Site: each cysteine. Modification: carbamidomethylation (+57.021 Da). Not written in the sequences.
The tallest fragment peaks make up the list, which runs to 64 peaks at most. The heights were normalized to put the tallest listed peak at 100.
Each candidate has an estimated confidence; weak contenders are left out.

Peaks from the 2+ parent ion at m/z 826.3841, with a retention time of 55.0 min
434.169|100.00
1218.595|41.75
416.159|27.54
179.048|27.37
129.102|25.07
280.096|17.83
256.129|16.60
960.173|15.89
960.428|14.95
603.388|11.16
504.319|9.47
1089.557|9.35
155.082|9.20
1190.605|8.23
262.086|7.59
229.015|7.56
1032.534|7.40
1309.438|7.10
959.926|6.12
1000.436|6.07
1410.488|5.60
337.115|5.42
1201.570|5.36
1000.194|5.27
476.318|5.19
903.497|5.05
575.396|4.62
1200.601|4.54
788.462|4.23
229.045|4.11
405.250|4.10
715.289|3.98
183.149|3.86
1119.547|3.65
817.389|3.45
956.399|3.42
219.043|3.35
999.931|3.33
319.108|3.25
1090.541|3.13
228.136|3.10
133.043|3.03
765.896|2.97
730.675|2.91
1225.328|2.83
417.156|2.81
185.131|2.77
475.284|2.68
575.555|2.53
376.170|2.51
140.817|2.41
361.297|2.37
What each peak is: 179.048 y1 +C, 280.096 y2 +T, 337.115 y3 +G, 434.169 y4 +P, 405.250 b3 +KYL, 504.319 b4 +V, 603.388 b5 +V, 788.462 b7 +NA, 903.497 b8 +D, 1032.534 b9 +E, 1089.557 b10 +G, 1218.595 b11 +E, 262.086 y2-18, 319.108 y3-18, 416.159 y4-18, 1200.601 b11-18, 1201.570 b11-17, 1190.605 a11, 817.389 parent-18^2, 155.082 int PG, 256.129 int PGT, 133.043 imm C(cam)
First choice: KYLVVNADEGEPGTC 99%
Modifications: only the fixed ones
Formula: C70H110N18O26S
Precursor error: -1.4 ppm
Bond coverage: 11 of 14
Residues the ladder does not order: K1-L3, N6-A7

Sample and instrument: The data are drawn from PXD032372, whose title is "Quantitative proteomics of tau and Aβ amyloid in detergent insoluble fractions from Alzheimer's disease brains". The sample derives from Homo sapiens. Conditions of this sample: material: frontal cortex; clinical group: Alzheimer's disease. Enzyme used for proteolysis: Lys-N. The measurements used Orbitrap Eclipse as the mass spectrometer and HCD for fragmentation.